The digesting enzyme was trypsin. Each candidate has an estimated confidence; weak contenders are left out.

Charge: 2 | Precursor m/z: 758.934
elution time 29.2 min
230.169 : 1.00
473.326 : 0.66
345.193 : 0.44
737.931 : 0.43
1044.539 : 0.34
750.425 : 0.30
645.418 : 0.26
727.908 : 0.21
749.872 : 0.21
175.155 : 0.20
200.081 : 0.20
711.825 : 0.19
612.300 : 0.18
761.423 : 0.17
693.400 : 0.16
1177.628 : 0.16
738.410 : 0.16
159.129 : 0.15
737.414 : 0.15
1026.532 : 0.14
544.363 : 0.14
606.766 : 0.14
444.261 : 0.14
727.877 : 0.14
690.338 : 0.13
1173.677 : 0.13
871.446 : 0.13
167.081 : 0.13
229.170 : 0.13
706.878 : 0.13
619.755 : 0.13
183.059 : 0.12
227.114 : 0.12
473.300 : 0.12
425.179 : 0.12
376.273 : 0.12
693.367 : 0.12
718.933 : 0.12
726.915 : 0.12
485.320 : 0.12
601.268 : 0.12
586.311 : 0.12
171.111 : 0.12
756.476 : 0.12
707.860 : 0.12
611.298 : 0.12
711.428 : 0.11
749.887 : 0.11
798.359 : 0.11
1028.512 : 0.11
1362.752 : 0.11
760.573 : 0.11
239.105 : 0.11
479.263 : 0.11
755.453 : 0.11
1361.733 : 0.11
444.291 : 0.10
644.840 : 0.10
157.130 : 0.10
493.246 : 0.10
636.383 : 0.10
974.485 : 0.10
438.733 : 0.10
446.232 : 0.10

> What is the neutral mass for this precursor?
It comes to 1515.853 Da, via (m/z − 1.00728) × 2.

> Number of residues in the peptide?
Residue count: 10.

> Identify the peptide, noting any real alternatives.
[+229.1629]-DPTSELTAPK[+229.1629], 99%

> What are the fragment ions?
* 230.169 = intact tag
* 345.193 = b1
* 376.273 = y1
* 473.326 = y2
* 544.363 = y3
* 645.418 = y4
* 750.425 = p-NH3(2+)
* 1026.532 = b8-H2O
* 1044.539 = b8